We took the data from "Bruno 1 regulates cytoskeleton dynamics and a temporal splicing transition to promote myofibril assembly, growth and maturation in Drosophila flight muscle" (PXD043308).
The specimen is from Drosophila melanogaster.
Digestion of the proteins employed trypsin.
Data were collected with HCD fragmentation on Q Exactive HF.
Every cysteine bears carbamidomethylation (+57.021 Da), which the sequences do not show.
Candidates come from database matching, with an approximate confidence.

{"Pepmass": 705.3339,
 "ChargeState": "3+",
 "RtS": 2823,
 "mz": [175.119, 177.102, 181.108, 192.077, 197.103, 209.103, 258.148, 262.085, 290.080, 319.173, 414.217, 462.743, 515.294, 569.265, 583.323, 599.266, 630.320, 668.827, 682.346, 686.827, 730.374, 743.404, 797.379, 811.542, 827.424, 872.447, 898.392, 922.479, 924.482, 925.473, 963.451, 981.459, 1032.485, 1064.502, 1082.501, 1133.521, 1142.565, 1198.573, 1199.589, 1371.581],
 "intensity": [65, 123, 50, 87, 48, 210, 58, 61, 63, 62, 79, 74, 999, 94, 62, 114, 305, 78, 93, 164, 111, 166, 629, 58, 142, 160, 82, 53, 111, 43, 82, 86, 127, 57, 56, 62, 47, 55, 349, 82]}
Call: GRPEEIDPSTCEIDPVSGR - very strong
Modifications: only the fixed ones; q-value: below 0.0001; Protein's organism: Drosophila melanogaster; Residues whose order the peaks leave open: G1-E5, P8-S9, P15-V16, S17-G18
Fragment matches: 175.119: y1, 197.103: b2-NH3, 258.148: y5++, 262.085: internal-TC, 290.080: internal-CE, 319.173: y3, 515.294: y5, 569.265: b5, 630.320: y6, 682.346: b6, 743.404: y7, 797.379: b7, 872.447: y8, 963.451: b9-H2O, 981.459: b9, 1032.485: y9, 1064.502: b10-H2O, 1082.501: b10, 1133.521: y10, 1371.581: b12